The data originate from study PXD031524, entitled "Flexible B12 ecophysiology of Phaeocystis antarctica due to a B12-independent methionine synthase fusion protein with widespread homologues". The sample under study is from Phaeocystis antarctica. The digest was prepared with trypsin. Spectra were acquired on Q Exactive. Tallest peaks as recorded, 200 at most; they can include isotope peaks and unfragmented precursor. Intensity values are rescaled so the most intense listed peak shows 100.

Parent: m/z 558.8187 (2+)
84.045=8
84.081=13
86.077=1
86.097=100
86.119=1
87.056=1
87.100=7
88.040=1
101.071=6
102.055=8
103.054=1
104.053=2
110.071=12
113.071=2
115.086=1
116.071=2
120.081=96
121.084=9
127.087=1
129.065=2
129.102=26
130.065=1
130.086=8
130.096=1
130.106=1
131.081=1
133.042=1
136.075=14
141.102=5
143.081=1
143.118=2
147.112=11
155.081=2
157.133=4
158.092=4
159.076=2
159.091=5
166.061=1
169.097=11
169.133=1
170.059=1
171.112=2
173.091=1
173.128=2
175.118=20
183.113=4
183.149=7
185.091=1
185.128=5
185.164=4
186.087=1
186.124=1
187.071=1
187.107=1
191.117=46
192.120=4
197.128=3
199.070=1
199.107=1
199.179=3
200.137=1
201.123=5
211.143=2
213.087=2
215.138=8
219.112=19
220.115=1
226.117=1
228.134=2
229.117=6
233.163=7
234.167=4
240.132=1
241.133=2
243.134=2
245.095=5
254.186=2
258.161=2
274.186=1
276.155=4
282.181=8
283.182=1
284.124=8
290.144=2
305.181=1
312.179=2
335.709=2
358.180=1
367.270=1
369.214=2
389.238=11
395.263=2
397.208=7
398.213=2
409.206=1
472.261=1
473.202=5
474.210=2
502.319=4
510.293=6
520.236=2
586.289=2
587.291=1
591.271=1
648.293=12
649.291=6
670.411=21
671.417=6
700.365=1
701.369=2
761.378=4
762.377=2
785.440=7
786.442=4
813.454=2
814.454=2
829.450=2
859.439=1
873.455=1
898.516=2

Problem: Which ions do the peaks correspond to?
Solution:
mz,ion
86.10,imm(L/I)
120.08,imm(F)
191.12,a2
129.10,y1-H2O
670.41,y6
219.11,b2
84.08,imm(K-NH3)
147.11,y1
169.10,internal-PA
389.24,y3
121.08,imm(F) isotope
282.18,internal-PAI
102.06,imm(E)
84.05,imm(E-H2O)
130.09,y1-NH3
215.14,internal-IE-CO
284.12,internal-DPA
87.10,imm(L/I) isotope
397.21,internal-IDPA
785.44,y7
671.42,y6 isotope
229.12,internal-ID
141.10,internal-PA-CO
201.12,internal-ID-CO
185.13,internal-AI
786.44,y7 isotope
192.12,a2 isotope
157.13,internal-AI-CO
276.16,y2
502.32,y4
335.71,y6++
395.26,internal-PAII
898.52,y8
243.13,internal-IE
213.09,internal-DP
398.21,internal-IDPA isotope
283.18,internal-PAI isotope
220.12,b2 isotope
185.09,internal-DP-CO
88.04,imm(D)

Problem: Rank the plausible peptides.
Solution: AFIDPAIIEK
Match probability: 0.99
Likely interfering peptide: KVPM[+15.9949]IDLPLGATEDR [z=3] - y1 175.12, y2 290.14, b4 472.26, y4 520.24, y5 591.27, y6 648.29, b6 700.37, y7 761.38, b7 813.45